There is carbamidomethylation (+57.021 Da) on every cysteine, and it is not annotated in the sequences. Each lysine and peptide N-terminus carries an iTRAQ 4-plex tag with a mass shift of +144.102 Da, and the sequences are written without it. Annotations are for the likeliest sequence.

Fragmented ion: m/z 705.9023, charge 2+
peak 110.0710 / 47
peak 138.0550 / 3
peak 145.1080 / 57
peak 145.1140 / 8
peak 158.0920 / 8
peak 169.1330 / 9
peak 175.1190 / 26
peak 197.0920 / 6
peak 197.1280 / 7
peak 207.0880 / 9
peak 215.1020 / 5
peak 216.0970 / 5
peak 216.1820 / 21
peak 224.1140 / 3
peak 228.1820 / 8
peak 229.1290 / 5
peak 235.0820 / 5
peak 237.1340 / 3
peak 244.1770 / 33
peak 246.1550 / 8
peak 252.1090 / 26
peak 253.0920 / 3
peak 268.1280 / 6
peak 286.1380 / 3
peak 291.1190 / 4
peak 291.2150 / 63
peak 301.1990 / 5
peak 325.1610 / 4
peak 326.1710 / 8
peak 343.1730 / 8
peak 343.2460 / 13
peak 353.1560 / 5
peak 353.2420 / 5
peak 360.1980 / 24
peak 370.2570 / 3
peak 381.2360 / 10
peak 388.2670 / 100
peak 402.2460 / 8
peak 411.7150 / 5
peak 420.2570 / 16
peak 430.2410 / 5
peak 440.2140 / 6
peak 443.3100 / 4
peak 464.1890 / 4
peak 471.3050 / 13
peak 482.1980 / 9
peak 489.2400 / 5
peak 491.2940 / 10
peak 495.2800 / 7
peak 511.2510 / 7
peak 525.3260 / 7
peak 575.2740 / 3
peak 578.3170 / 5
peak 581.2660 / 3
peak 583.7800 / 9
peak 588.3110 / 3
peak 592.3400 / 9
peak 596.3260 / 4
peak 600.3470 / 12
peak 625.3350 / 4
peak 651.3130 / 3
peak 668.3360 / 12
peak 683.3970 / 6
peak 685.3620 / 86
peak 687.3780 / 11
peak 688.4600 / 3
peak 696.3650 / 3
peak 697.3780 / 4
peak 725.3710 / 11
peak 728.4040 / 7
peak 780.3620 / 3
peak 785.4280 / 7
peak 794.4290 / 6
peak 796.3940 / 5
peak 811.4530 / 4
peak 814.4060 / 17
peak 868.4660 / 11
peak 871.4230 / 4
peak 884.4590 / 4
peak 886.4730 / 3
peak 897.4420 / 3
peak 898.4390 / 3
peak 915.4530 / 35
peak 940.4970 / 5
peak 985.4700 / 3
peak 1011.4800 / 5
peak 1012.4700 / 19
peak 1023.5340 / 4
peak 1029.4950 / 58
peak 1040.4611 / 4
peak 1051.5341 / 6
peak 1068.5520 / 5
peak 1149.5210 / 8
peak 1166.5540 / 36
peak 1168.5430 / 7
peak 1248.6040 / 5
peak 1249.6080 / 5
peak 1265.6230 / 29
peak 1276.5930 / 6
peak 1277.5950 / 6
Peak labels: 291.2150: y1 +K; 388.2670: y2 +P; 525.3260: y3 +H; 683.3970: y5 +GT; 811.4530: y6 +Q; 940.4970: y7 +E; 1068.5520: y8 +Q; 244.1770: b1 +V; 343.2460: b2 +V; 471.3050: b3 +Q; 600.3470: b4 +E; 728.4040: b5 +Q; 785.4280: b6 +G; 886.4730: b7 +T; 1023.5340: b8 +H; 370.2570: y2-18; 794.4290: y6-17; 1051.5341: y8-17; 868.4660: b7-18; 216.1820: a1; 443.3100: a3; 110.0710: immonium H; 145.1080: whole tag
Shortlist:
1. VVQEQGTHPK [99%]
Elemental formula: C56[13C]6H103N17[15N]2O18
Backbone bonds with an ion: 9 of 9
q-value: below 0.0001

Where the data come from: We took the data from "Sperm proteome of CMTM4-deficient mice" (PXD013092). organism=Mus musculus. Recorded for this sample: material: sperm; itraq mix: Cmtm4 knockout and wild type. Proteolysis: trypsin. For these measurements the instrument was Q Exactive.